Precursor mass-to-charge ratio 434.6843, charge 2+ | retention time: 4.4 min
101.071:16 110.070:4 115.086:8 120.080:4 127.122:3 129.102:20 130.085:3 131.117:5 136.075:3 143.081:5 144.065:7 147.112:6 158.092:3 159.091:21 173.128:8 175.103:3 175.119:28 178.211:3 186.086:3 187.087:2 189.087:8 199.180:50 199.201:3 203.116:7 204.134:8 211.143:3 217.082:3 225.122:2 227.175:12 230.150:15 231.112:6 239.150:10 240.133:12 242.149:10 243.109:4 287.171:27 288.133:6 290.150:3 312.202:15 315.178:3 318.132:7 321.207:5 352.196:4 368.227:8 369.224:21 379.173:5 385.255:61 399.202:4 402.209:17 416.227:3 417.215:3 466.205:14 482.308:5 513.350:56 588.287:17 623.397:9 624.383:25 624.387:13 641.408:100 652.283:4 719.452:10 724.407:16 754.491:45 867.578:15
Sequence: DTWSGM[+15.9949]R, fairly confident
Mods: oxidation on M6
Theoretical neutral mass: 867.3545 Da
Precursor error: -0.5 ppm
Measured neutral mass: 867.354 Da
Order not fixed by the main ion series: D1-T2, G5-M6
Matched peaks: 158.09 -> y1-NH3, 159.09 -> imm(W), 175.12 -> y1, 189.09 -> a2, 217.08 -> b2, 315.18 -> y3-CH4SO, 318.13 -> y5-NH3 2+, 379.17 -> y3, 402.21 -> y4-CH4SO, 466.21 -> y4, 588.29 -> y5-CH4SO, 652.28 -> y5

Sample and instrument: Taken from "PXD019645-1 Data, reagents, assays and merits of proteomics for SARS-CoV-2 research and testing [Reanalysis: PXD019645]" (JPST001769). Protein cleavage by trypsin. For these measurements the instrument was Orbitrap Fusion Lumos.